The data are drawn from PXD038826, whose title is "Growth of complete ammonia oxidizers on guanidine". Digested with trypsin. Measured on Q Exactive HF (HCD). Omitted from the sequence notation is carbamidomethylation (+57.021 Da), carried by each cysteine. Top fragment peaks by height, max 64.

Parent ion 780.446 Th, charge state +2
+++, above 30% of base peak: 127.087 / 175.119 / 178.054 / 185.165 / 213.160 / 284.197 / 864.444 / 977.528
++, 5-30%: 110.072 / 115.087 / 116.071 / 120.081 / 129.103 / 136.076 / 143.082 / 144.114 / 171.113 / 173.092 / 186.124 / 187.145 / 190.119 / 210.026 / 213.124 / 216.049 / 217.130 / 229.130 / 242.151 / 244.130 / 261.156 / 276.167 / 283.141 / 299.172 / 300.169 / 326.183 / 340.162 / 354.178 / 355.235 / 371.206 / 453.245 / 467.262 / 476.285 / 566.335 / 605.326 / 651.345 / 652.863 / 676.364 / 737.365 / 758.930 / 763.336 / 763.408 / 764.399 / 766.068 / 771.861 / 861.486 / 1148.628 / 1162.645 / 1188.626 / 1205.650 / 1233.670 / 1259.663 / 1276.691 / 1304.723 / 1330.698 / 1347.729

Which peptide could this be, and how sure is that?
LVAAGK[+43.0058]ITSAETVTR
Certainty: good, 90%

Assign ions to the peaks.
y1 175.119, y2 276.167, y4 476.285, y5 605.326, y6 676.364, y8 864.444, y9 977.528, y10 1148.628, y11 1205.650, y12 1276.691, y13 1347.729, b2 213.160, b3 284.197, b4 355.235, y11-NH3 1188.626, y12-NH3 1259.663, y13-NH3 1330.698, b6-NH3 566.335, a2 185.165, int AA-CO 115.087, int AA 143.082, int VA 171.113, int GK[+43.0058] 229.130, int VAA 242.151, int VAAG 299.172, int AGK[+43.0058] 300.169, int AAGK[+43.0058] 371.206

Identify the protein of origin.
Uncharacterized protein (NITINOP_1913, A0A0S4KS81), residues 202 to 216.

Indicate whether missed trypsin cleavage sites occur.
None were missed.

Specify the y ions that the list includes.
y1, y2, y4, y5, y6, y8, y9, y10, y11, y12 and y13.

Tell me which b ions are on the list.
b2, b3 and b4.